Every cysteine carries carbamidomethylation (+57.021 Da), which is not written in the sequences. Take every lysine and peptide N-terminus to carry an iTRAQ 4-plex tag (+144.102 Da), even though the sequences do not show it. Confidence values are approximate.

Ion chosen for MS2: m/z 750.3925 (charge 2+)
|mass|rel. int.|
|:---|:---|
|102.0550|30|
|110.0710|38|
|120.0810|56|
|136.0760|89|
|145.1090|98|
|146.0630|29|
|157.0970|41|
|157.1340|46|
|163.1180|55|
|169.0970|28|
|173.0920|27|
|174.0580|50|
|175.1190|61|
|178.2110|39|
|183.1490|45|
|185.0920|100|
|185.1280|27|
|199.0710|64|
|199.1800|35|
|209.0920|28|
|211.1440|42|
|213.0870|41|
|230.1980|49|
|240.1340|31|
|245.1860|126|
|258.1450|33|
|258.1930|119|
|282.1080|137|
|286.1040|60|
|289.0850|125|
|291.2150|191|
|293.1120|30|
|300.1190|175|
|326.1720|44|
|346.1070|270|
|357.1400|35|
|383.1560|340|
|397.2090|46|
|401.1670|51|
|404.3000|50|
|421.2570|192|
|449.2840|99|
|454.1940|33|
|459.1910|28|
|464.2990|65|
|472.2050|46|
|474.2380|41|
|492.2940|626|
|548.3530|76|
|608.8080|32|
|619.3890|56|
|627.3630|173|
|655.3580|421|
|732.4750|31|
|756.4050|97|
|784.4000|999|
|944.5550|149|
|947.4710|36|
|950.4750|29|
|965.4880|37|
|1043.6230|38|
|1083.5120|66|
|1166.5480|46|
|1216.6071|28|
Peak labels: 245.1860 is y2, 258.1930 is b1, 421.2570 is b2, 492.2940 is b3, 655.3580 is b4, 784.4000 is b5, 1083.5120 is b8, 950.4750 is b7-H2O, 1166.5480 is b9-H2O, 230.1980 is a1, 464.2990 is a3, 627.3630 is a4, 756.4050 is a5, 157.0970 is int PS-CO, 157.1340 is int AL-CO, 173.0920 is int TA, 185.0920 is int PS, 185.1280 is int AL, 282.1080 is int PSD-H2O, 293.1120 is int YE, 300.1190 is int PSD, 401.1670 is int PSDT, 472.2050 is int PSDTA, 102.0550 is immonium E, 136.0760 is immonium Y, 145.1090 is cleaved tag
Best match: LYAYEPSDTALL
Assignment confidence: 99%
Modified residues: only the fixed ones
Molecular formula: C67[13C]3H106N13[15N]O22
Theoretical neutral mass: 1498.7677 Da
Error: +1.8 ppm
Bond coverage: 7 of 11
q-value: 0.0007
Protein match: Anterior gradient protein 2 homolog (Agr2, O88312)
Location: 149-160
Species: Mus musculus
Neutral mass: 1498.770 Da
Specificity: one end was not made by the enzyme

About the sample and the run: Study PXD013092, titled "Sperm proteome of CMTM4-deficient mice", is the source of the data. The biological material was derived from Mus musculus. The sample: material: sperm; itraq mix: Cmtm4 knockout and wild type. Enzymatic digestion was performed using trypsin. MS/MS acquired on Q Exactive.